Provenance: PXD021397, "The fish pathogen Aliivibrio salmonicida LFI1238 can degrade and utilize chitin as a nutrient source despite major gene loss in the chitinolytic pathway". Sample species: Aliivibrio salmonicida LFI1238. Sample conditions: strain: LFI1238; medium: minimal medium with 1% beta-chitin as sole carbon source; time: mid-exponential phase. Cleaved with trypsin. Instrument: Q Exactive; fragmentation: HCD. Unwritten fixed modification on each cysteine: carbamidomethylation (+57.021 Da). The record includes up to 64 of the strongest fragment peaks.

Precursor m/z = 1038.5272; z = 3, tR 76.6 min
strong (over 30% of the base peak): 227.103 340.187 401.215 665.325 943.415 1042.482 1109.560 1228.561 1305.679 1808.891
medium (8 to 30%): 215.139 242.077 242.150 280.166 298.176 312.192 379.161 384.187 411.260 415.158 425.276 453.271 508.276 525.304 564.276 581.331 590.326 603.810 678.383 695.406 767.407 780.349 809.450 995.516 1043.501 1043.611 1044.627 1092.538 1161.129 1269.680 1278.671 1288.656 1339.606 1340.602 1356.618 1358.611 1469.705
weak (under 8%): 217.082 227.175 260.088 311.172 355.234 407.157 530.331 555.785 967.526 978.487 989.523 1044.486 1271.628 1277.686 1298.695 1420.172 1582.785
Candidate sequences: {"PSLLNGLNGENPVPEIIQWVYDTYPER": "near certain, 99%"}
Elemental formula: C142H213N35O44
Theoretical neutral mass: 3112.5506 Da
Source protein: Exported protein (VSAL_p840_19, B6ESZ0)
Position in protein: 102-128
Protein's organism: Aliivibrio salmonicida
Residues the ladder does not order: P1-L3, G6-L7, G9-E10, P12-V13, P14-E15, P25-R27
Annotated peaks: 227.103: PE internal, 1808.891: y14, 340.187: PEI internal, 1109.560: b11, 401.215: y3, 1228.561: y9, 943.415: y7, 665.325: y5, 1042.482: y8, 1305.679: b13, 1356.618: y10, 780.349: y6, 564.276: y4, 581.331: PEIIQ internal, 453.271: PEII internal, 298.176: b3, 384.187: y3-NH3, 525.304: b5, 695.406: b7, 1288.656: b13-NH3, 280.166: b3-H2O, 1469.705: y11, 411.260: b4, 1092.538: b11-NH3, 1340.602: y10-NH3 iso1, 678.383: b7-NH3, 242.150: IQ internal, 508.276: b5-NH3, 1339.606: y10-NH3, 767.407: PEIIQW internal, 809.450: b8, 995.516: b10, 415.158: NGEN internal, 311.172: NPV internal, 978.487: b10-NH3, 1582.785: y12, 967.526: a10, 355.234: IIQ internal, 217.082: DT internal, 1277.686: a13, 227.175: LL internal